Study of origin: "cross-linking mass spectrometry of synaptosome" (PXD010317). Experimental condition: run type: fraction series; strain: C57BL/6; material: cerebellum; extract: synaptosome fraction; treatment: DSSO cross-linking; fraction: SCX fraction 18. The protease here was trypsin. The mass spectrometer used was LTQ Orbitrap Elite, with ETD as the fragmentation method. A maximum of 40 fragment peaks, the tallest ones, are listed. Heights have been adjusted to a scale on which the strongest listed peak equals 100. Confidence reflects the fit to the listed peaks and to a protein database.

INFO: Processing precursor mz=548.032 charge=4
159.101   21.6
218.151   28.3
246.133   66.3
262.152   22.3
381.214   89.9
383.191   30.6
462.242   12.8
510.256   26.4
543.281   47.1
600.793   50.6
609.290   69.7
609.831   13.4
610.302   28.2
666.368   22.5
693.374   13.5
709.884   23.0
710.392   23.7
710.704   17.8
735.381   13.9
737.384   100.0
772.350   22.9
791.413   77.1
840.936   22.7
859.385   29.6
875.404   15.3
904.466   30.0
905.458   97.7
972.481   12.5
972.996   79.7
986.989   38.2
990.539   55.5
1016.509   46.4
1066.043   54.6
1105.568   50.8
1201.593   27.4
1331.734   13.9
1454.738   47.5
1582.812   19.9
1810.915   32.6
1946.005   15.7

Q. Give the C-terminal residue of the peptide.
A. Arginine, written R.

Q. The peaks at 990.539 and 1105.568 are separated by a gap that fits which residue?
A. The peaks are 115.029 apart, matching aspartate (D) with residue mass 115.027.

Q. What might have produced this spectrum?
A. SIYEVQRPDLISYEPHSR
Est. probability: 0.99

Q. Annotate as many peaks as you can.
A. y2 at 262.152; y7 at 875.404; z1 at 159.101; z2 at 246.133; z3 at 383.191; z5 at 609.290; z6 at 772.350; z7 at 859.385; z9++ at 543.281; z10++ at 600.793; z14++ at 840.936; z15++ at 905.458; z16++ at 986.989; c2 at 218.151; c3 at 381.214; c4 at 510.256; c6 at 737.384; c8 at 990.539; c9 at 1105.568; c10++ at 609.831; c11 at 1331.734; c11++ at 666.368; c12++ at 709.884; c13++ at 791.413; c15++ at 904.466; c16++ at 972.996; c17++ at 1016.509; z10+H at 1201.593; z12+H at 1454.738; z15+H at 1810.915; c12++ 13C at 710.392

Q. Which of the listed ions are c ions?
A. c2, c3, c4, c6, c8, c9, c10, c11, c12, c13, c15, c16 and c17.

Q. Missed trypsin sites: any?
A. Zero.

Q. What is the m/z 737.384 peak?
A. The peak at m/z 737.384 belongs to c6, i.e. the first 6 residues (SIYEVQ), charge 1+.

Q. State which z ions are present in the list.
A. z1, z2, z3, z5, z6, z7, z9, z10, z14, z15 and z16.